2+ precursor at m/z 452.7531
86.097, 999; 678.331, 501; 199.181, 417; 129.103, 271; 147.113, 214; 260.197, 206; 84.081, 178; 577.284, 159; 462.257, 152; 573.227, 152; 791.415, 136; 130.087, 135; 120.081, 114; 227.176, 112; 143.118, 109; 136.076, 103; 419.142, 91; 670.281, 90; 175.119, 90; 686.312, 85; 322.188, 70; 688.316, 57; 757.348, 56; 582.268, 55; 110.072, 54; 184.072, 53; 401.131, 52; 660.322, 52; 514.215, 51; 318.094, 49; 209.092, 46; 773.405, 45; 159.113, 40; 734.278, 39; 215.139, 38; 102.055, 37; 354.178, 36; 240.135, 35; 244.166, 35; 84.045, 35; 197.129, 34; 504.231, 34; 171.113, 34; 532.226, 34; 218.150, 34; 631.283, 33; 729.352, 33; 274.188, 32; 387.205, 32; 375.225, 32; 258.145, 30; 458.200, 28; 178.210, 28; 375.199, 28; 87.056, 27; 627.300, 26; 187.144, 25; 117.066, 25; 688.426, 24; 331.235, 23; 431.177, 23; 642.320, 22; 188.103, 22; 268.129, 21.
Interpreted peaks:
84.081 → K-NH3 immonium
86.097 → L/I immonium
129.103 → y1-H2O
130.087 → y1-NH3
147.113 → y1
187.144 → internal LT-CO
197.129 → internal LT-H2O
199.181 → a2
215.139 → internal LT
227.176 → b2
260.197 → y2
318.094 → internal N[+0.9840]SD
375.225 → y3
387.205 → y7-H2O²⁺
419.142 → internal TN[+0.9840]SD
431.177 → internal N[+0.9840]SDL
462.257 → y4
577.284 → y5
627.300 → b6-H2O
660.322 → y6-H2O
678.331 → y6
773.405 → y7-H2O
791.415 → y7
Top hit: ILTN[+0.9840]SDLK - 99%
Mods: deamidation on N4; Intensity explained: 66%; Bond coverage: 7 of 7

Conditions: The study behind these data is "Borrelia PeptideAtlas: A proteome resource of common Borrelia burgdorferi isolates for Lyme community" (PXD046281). Organism(s): Borreliella burgdorferi.